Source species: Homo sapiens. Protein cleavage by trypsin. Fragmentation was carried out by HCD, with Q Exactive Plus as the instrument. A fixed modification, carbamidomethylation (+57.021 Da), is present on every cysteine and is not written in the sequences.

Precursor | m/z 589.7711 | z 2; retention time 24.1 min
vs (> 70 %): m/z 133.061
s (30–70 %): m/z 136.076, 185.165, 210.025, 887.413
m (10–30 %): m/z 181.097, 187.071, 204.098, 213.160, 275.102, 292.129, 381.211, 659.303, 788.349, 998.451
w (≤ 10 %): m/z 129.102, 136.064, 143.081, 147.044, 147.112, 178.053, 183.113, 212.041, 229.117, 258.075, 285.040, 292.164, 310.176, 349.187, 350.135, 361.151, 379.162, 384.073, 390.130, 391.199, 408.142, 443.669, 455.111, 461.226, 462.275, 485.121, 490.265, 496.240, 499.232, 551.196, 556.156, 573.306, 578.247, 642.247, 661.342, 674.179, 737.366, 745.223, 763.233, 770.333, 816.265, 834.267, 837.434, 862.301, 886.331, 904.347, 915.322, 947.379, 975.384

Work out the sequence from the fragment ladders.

Charge 2+ and m/z 589.7711 put the neutral mass of the precursor at 1177.528 Da.

Reading from the C-terminal end, the y series starts at water plus a proton (19.018):
y1 147.112: +128.094 = K
y2 310.176: +163.064 = Y
y3 381.211: +71.035 = A
y4 496.240: +115.029 = D
y5 659.303: +163.063 = Y
y6 788.349: +129.046 = E
y7 887.413: +99.064 = V
Going from the last y ion to the whole peptide (MH+): 291.12 = possibly Q + Y

b ladder (N-terminus first), start = proton (1.007):
b2 292.129: +291.122 = possibly Q + Y
b3 391.199: +99.070 = V

Sequence with mass gaps: [291.122]VEYDAYK.

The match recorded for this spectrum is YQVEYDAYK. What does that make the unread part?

- YQ: calculated 291.122, observed 291.122
Total: 1177.529 Da calculated, 1177.528 Da from the precursor.

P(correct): 0.99
Fragment assignments: y1-H2O at 129.102, immonium Y at 136.076, y1 at 147.112, b2-NH3 at 275.102, b2 at 292.129, y2-H2O at 292.164, y2 at 310.176, int YDA at 350.135, y3 at 381.211, int EYD-H2O at 390.130, b3 at 391.199, int EYD at 408.142, y4 at 496.240, y8-H2O++ at 499.232, y5 at 659.303, y6-H2O at 770.333, y6 at 788.349, y7 at 887.413, y8-NH3 at 998.451